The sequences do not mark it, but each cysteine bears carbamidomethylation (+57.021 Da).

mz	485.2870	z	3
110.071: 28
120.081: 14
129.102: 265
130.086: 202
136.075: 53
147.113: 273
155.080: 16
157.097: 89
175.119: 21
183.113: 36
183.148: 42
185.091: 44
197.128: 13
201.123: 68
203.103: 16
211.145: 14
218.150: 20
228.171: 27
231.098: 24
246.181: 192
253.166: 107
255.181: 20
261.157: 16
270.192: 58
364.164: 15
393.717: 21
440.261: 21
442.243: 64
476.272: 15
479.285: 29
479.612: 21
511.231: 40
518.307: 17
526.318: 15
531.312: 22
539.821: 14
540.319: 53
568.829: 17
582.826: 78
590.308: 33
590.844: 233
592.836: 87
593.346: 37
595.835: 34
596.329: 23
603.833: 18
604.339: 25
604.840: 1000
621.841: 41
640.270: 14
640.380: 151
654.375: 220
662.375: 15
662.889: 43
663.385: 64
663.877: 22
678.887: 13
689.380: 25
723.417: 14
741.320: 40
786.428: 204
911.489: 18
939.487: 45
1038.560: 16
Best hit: LRPGLGERVTEVK
Match confidence: 99%
Chemical formula: C63H112N20O19
Monoisotopic mass: 1452.8413 Da
Mass error: -1.4 ppm
Matched intensity: 64%
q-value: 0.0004
Observed mass: 1452.839 Da
Order not fixed by the main ion series: L1-R2, P3-E7
Fragment annotation: 604.84 b11(2+), 147.11 y1, 129.10 y1-H2O, 654.38 b12(2+), 130.09 y1-NH3, 246.18 y2, 253.17 b2-NH3, 592.84 y11(2+), 201.12 int(VT), 442.24 int(GERV), 270.19 b2, 540.32 b10(2+), 183.11 int(VT-H2O), 595.84 b11-H2O(2+), 479.29 prec-H2O(3+), 228.17 y2-H2O, 231.10 int(TE), 596.33 b11-NH3(2+), 531.31 b10-H2O(2+), 479.61 prec-NH3(3+), 440.26 b8(2+), 175.12 b3-H2O(2+), 155.08 int(PG), 203.10 int(TE-CO), 476.27 y4, 662.38 y12-NH3(2+), 723.42 b7

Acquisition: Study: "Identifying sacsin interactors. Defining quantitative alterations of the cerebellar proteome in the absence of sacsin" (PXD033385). Species in the dataset: Homo sapiens and Mus musculus. Experimental condition: strain: C57BL/6; material: cerebellum; genotype: wild type; extract: whole tissue lysate (8 M urea); method: Orbitrap Exploris 480. The proteins were cleaved with trypsin. Note that fragmentation was by HCD.